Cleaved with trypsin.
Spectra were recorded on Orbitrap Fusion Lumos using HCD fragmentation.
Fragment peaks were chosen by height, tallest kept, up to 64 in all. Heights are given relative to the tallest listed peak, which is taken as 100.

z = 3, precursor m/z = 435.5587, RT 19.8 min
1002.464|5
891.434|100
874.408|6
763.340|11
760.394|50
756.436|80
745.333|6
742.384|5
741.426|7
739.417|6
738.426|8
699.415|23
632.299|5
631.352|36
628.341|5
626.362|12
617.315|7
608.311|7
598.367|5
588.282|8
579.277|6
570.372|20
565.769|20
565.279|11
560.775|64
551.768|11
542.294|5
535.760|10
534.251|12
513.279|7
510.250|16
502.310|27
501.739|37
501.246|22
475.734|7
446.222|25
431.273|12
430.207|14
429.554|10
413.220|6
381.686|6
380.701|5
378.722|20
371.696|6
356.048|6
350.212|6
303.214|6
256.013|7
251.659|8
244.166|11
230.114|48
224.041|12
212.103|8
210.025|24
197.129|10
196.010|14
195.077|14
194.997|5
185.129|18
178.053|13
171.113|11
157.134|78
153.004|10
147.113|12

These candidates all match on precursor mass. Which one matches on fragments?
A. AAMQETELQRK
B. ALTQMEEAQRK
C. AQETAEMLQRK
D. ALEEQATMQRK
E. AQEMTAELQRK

Final answer: B, ALTQMEEAQRK. Matching the b and y ions to the spectrum gives 6 for A, 15 for B, 6 for C, 8 for D and 6 for E.

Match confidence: confident
Peak labels:
| m/z | ion |
|---|---|
| 147.11 | y1 |
| 157.13 | a2 |
| 185.13 | b2 |
| 212.10 | int. TQ-H2O |
| 230.11 | int. TQ |
| 251.66 | y4^2 |
| 303.21 | y2 |
| 371.70 | y6-H2O^2 |
| 380.70 | y6^2 |
| 429.55 | precursor-H2O^3 |
| 431.27 | y3 |
| 446.22 | y7^2 |
| 501.25 | y8-H2O^2 |
| 501.74 | y8-NH3^2 |
| 502.31 | y4 |
| 510.25 | y8^2 |
| 551.77 | y9-H2O^2 |
| 560.78 | y9^2 |
| 608.31 | y10-H2O^2 |
| 617.32 | y10^2 |
| 631.35 | y5 |
| 742.38 | y6-H2O |
| 760.39 | y6 |
| 891.43 | y7 |
| 1002.46 | b9 |
Likely co-fragmented peptide: LGEGRLPK/2 at m/z 435.26, with b2 171.11, y2 244.17, b5 513.28, y5 570.37, b6 626.36, y6 699.42, y7 756.44